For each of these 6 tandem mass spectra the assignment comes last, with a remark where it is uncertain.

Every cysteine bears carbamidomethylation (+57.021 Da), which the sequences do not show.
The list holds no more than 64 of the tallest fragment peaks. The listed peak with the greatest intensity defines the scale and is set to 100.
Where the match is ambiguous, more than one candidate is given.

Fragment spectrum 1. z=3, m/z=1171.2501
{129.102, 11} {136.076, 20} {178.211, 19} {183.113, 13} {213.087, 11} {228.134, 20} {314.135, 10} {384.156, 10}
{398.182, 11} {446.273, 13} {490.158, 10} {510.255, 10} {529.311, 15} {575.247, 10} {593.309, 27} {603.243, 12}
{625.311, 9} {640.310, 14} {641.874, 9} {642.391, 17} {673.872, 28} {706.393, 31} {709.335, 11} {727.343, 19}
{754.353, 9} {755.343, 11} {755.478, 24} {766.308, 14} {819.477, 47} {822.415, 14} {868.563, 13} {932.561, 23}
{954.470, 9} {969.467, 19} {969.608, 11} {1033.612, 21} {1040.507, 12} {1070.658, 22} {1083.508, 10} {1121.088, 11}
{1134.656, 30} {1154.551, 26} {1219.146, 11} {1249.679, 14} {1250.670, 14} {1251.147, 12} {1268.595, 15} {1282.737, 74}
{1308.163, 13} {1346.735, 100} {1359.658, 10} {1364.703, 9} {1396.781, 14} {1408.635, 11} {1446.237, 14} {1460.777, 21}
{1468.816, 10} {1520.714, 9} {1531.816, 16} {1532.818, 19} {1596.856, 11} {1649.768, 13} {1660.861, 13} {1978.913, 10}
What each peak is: nothing assigned
Suggested sequence: no peptide assigned

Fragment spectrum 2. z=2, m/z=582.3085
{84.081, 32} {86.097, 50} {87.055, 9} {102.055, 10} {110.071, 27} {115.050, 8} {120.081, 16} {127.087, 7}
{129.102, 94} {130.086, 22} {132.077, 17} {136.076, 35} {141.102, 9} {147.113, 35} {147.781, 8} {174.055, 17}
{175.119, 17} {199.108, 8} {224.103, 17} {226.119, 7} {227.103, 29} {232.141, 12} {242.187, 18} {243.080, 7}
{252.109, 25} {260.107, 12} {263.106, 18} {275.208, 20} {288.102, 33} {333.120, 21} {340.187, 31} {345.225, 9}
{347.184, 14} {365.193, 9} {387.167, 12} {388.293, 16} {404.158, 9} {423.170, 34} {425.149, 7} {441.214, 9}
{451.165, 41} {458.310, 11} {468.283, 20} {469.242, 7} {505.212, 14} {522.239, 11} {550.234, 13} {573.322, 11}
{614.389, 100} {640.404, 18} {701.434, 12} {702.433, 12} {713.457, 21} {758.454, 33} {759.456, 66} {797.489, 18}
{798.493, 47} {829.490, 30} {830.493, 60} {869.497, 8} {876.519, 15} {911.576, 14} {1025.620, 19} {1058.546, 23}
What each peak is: 147.113 y1 | 275.208 y2 | 388.293 y3 | 614.389 y5 | 713.457 y6 | 876.519 y7 | 288.102 b2 | 451.165 b3 | 550.234 b4 | 129.102 y1-18 | 130.086 y1-17 | 260.107 a2 | 423.170 a3 | 522.239 a4 | 340.187 PEL internal | 468.283 PELK internal | 84.081 immonium K-17 | 86.097 immonium L/I | 87.055 immonium N | 102.055 immonium E | 136.076 immonium Y
Suggested sequence: [Acetyl]-MNYVPELKK [very strong, 99%]
Modifications: acetylation on the N-terminus
Chemical formula: C53H86N12O15S
Intensity explained: 46%

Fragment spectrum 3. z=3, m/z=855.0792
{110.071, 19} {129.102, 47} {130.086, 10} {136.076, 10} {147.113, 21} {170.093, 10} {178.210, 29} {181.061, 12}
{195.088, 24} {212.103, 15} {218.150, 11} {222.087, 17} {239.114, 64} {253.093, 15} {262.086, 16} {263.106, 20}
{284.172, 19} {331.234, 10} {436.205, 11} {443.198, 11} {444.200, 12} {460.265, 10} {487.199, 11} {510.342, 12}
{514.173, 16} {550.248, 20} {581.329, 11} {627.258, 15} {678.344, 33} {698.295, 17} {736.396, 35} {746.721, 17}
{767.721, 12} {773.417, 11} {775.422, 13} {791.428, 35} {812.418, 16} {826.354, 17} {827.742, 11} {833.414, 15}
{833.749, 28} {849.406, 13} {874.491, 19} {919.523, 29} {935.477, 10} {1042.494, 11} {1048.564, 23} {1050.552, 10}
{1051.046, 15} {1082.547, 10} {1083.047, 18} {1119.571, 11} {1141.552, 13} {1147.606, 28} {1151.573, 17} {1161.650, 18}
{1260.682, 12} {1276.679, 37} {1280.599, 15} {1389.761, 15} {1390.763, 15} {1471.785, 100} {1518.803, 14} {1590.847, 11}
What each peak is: 147.113 y1 | 436.205 y4 | 550.248 y5 | 678.344 y6 | 791.428 y7 | 919.523 y8 | 460.265 y8^2 | 1048.564 y9 | 1161.650 y10 | 581.329 y10^2 | 1276.679 y11 | 1389.761 y12 | 1518.803 y13 | 1082.547 y19^2 | 767.721 y20^3 | 262.086 b2 | 514.173 b4 | 627.258 b5 | 698.295 b6 | 826.354 b7 | 487.199 b8^2 | 129.102 y1-18 | 130.086 y1-17 | 773.417 y7-18 | 1050.552 y19-64^2 | 833.414 prec-64^3 | 110.071 immonium H | 833.749 prec-64^3+i | 1051.046 y19-64^2+i | 1083.047 y19^2+i | 1390.763 y12+i
Suggested sequence: NM[Oxidation]HDLAQM[Oxidation]AEIDLEKIKNSSDK picked at isotope +1 [very strong, 99%]
Modifications: oxidation on M2 and oxidation on M8
Chemical formula: C105H176N30O40S2
Intensity explained: 47%

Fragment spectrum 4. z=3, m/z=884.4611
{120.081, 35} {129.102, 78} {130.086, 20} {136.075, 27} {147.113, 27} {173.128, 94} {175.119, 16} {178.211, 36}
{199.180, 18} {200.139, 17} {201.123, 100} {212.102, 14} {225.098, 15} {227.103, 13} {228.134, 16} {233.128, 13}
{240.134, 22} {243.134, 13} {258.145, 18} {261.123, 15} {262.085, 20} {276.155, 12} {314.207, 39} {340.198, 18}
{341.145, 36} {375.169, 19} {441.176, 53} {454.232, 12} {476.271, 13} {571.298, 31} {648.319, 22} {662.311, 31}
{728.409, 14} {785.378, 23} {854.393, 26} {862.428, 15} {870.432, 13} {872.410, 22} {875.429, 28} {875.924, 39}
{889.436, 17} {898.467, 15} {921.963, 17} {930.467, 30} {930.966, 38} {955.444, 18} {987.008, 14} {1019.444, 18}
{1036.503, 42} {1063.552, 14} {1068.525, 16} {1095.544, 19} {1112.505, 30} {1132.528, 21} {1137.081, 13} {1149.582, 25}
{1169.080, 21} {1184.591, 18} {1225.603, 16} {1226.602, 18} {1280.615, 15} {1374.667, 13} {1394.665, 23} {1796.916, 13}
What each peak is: nothing assigned
Suggested sequence: no reliable match

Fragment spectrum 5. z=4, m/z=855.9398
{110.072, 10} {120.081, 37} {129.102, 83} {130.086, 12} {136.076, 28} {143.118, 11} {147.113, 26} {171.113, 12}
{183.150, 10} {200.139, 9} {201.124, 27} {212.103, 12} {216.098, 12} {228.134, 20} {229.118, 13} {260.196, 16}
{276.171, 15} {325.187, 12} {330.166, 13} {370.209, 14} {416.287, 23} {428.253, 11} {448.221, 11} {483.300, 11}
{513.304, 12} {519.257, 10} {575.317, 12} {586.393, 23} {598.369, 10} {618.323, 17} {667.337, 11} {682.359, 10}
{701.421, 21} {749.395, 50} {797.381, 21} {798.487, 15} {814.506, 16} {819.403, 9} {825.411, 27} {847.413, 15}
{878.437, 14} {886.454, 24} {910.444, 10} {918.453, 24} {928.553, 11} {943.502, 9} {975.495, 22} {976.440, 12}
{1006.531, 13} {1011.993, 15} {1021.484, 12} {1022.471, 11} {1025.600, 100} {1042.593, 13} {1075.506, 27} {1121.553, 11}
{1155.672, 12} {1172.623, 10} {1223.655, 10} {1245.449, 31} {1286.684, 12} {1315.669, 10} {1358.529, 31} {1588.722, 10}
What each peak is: nothing assigned
Suggested sequence: unidentified

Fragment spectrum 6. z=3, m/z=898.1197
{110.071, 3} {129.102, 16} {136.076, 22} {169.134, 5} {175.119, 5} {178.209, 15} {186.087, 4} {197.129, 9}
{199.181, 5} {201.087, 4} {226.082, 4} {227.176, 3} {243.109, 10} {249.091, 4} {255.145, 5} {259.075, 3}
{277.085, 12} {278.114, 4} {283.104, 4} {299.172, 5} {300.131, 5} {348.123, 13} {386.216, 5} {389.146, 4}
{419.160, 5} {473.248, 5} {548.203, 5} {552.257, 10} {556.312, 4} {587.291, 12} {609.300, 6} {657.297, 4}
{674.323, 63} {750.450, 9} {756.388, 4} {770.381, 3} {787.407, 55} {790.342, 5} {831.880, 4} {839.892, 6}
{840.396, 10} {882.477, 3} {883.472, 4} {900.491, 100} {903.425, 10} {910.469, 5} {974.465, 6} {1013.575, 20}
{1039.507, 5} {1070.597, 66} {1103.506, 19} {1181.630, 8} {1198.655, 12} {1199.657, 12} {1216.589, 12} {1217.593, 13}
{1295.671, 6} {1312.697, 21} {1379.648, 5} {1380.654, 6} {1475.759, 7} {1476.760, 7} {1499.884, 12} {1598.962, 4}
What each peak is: 175.119 y1 | 386.216 y4 | 473.248 y5 | 587.291 y6 | 674.323 y7 | 787.407 y8 | 900.491 y9 | 1013.575 y10 | 1070.597 y11 | 1198.655 y12 | 1312.697 y13 | 1475.759 y14 | 277.085 b2 | 348.123 b3 | 419.160 b4 | 548.203 b5 | 790.342 b7 | 903.425 b8 | 974.465 b9 | 1103.506 b10 | 552.257 b10^2 | 1216.589 b11 | 1379.648 b12 | 839.892 b15^2 | 255.145 y2-17 | 657.297 y7-17 | 770.381 y8-17 | 882.477 y9-18 | 883.472 y9-17 | 1181.630 y12-17 | 1295.671 y13-17 | 259.075 b2-18 | 910.469 b9-64 | 1039.507 b10-64 | 249.091 a2 | 186.087 QG internal | 199.181 IL-28 internal | 201.087 EA internal | 227.176 IL internal | 243.109 NQ internal | 278.114 YN internal | 299.172 NIA internal | 300.131 NQG internal | 136.076 immonium Y | 840.396 b15^2+i | 1199.657 y12+i | 1217.593 b11+i | 1380.654 b12+i | 1476.760 y14+i
Suggested sequence: M[Oxidation]EAAEKNIAELYNQGILISNSGGPR picked at isotope +1 [strong, 90%]
Modifications: oxidation on M1
Chemical formula: C114H187N33O40S
Intensity explained: 86%

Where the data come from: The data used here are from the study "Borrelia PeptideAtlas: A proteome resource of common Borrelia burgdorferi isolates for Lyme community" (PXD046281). The sample originates from Borreliella burgdorferi.